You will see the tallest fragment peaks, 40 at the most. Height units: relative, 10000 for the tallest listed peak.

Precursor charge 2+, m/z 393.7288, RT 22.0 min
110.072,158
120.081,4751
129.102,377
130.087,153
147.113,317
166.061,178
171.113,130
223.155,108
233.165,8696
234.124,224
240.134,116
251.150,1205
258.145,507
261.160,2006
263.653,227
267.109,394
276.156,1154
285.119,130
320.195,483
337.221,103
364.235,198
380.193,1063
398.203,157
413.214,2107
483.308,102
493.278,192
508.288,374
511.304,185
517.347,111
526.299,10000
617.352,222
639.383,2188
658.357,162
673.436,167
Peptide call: FIIHEK
Posterior probability: 99%
Other possibilities: none
Elemental formula: C38H59N9O9
Calculated mass: 785.4436 Da
Error: -0.7 ppm
Matched intensity: 96%
Peak labels:
110.072,158 (H immonium)
120.081,4751 (F immonium)
129.102,377 (y1-H2O)
130.087,153 (y1-NH3)
147.113,317 (y1)
166.061,178 (unknown)
171.113,130 (unknown)
223.155,108 (internal-IH-CO)
233.165,8696 (a2)
234.124,224 (unknown)
240.134,116 (unknown)
251.150,1205 (internal-IH)
258.145,507 (y2-H2O)
261.160,2006 (b2)
263.653,227 (y4++)
267.109,394 (internal-HE)
276.156,1154 (y2)
285.119,130 (unknown)
320.195,483 (y5++)
337.221,103 (unknown)
364.235,198 (internal-IIH)
380.193,1063 (internal-IHE)
398.203,157 (unknown)
413.214,2107 (y3)
483.308,102 (a4)
493.278,192 (internal-IIHE)
508.288,374 (y4-H2O)
511.304,185 (b4)
517.347,111 (unknown)
526.299,10000 (y4)
617.352,222 (unknown)
639.383,2188 (y5)
658.357,162 (unknown)
673.436,167 (unknown)

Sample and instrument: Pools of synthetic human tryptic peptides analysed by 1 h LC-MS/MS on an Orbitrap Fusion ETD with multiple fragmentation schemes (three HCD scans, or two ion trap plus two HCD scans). Recorded for this sample: run type: standard. Fragmented by HCD. Origin: chemical peptide synthesis.